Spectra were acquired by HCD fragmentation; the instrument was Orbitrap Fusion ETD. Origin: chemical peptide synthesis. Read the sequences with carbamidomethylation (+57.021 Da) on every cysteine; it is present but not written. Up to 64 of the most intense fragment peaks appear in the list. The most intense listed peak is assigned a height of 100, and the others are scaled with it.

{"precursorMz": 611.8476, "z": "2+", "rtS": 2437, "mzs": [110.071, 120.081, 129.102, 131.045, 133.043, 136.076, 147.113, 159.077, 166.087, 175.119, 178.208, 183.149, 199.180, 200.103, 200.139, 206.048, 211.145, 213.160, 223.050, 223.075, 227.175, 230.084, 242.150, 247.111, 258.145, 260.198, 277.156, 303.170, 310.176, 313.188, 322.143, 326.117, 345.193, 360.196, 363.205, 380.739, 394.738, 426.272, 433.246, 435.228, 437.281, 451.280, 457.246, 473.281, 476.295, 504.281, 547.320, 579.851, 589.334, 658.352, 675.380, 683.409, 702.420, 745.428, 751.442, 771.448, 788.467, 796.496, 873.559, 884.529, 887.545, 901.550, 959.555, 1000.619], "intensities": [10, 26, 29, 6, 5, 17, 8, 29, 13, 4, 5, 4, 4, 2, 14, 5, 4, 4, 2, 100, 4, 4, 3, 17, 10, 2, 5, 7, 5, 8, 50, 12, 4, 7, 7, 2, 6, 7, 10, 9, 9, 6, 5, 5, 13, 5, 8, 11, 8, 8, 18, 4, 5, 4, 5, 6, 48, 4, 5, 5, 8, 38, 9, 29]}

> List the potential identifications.
AKYLAQIIVM(ox)G
Est. probability: 99%

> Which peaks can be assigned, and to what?
mz,ion
223.075,y2
322.143,y3
788.467,b7
901.550,b8
1000.619,b9
159.077,y2-CH4SO
675.380,b6
136.076,Imm-Y
247.111,internal-VM(ox)
200.139,b2
579.851,prec-CH4SO^2
258.145,y3-CH4SO
959.555,y9-CH4SO
435.228,y4
547.320,b5
313.188,internal-LAQ
658.352,b6-NH3
363.205,b3
360.196,internal-IVM(ox)
426.272,internal-LAQI
394.738,b7^2
451.280,b8^2
277.156,internal-YL
884.529,b8-NH3
473.281,internal-IIVM(ox)
873.559,a8
683.409,y7-CH4SO
213.160,internal-IV
199.180,internal-II-CO
796.496,y8-CH4SO
345.193,b3-H2O
227.175,internal-II
242.150,internal-QI
200.103,internal-AQ

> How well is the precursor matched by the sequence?
The calculated m/z equals 611.8468; accordingly, the error equals +1.2 ppm.